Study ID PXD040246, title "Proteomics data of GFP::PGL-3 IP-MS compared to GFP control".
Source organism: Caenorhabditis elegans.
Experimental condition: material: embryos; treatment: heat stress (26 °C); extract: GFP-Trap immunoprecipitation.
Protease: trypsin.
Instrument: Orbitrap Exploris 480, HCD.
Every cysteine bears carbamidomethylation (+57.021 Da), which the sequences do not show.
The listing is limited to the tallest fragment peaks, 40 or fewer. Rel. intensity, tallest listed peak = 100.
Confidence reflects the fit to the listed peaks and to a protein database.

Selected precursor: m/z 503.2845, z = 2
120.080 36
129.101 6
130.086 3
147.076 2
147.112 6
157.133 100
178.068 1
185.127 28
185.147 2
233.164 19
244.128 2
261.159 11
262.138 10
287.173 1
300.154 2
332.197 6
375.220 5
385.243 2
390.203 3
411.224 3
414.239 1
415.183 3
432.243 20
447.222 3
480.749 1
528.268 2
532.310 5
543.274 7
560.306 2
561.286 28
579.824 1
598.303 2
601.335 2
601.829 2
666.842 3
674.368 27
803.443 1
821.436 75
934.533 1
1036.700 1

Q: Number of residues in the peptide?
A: It contains 9 residues.

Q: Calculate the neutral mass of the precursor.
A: Result 1004.554 Da; calc: (m/z − 1.00728) × 2.

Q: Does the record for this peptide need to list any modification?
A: No, nothing to report.

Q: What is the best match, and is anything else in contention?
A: AIFLEGLDK (0.99)

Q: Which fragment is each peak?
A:
* 157.133 = a2+
* 821.436 = y7+
* 120.080 = imm F
* 185.127 = b2+
* 561.286 = y5+
* 674.368 = y6+
* 432.243 = y4+
* 233.164 = int IF-CO
* 261.159 = int IF
* 262.138 = y2+
* 543.274 = y5-H2O+
* 332.197 = b3+
* 147.112 = y1+
* 129.101 = y1-H2O+
* 375.220 = y3+
* 130.086 = y1-NH3+
* 447.222 = int FLEG
* 411.224 = y7++
* 415.183 = int EGLD
* 390.203 = int FLE
* 300.154 = int LEG
* 244.128 = y2-H2O+

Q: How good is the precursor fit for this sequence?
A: The deviation from the calculated m/z of 503.2844 is +0.2 ppm.

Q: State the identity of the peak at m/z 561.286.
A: The peak at m/z 561.286 is y5+: the last 5 residues (EGLDK), charge 1+.

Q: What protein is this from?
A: ADP/ATP translocase (Q17407), residues 101 to 109; number of other genes with the same peptide: 1.

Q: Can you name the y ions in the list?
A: y1, y2, y3, y4, y5, y6 and y7.